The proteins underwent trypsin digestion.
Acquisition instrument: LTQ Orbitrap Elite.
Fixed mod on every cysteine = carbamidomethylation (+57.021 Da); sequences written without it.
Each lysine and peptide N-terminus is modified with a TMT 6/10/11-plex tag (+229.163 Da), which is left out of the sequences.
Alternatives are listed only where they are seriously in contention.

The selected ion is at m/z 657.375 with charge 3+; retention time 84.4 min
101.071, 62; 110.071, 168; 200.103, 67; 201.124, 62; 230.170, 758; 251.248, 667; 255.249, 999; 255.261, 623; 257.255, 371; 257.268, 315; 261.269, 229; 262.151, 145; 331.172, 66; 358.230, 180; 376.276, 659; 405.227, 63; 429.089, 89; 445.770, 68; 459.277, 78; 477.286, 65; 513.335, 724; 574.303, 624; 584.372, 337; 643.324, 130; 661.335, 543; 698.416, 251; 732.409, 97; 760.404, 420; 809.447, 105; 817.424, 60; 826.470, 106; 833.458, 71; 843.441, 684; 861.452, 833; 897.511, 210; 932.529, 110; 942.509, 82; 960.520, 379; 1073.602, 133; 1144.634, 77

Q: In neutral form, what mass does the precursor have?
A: Multiplying (m/z − 1.00728) by 3 gives a neutral mass of 1969.103 Da.

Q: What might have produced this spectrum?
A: QTN(deam)SVTVLAQNAHK (prob. 99%)

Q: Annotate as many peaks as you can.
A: 376.276 y1 +K; 513.335 y2 +H; 584.372 y3 +A; 698.416 y4 +N; 826.470 y5 +Q; 897.511 y6 +A; 358.230 b1 +Q; 459.277 b2 +T; 574.303 b3 +N(deam); 661.335 b4 +S; 760.404 b5 +V; 861.452 b6 +T; 960.520 b7 +V; 1073.602 b8 +L; 1144.634 b9 +A; 809.447 y5-NH3; 405.227 y5-NH3++; 643.324 b4-H2O; 843.441 b6-H2O; 942.509 b7-H2O; 732.409 a5; 833.458 a6; 932.529 a7; 200.103 internal-AQ; 201.124 internal-VT; 101.071 immonium Q; 110.071 immonium H; 230.170 whole tag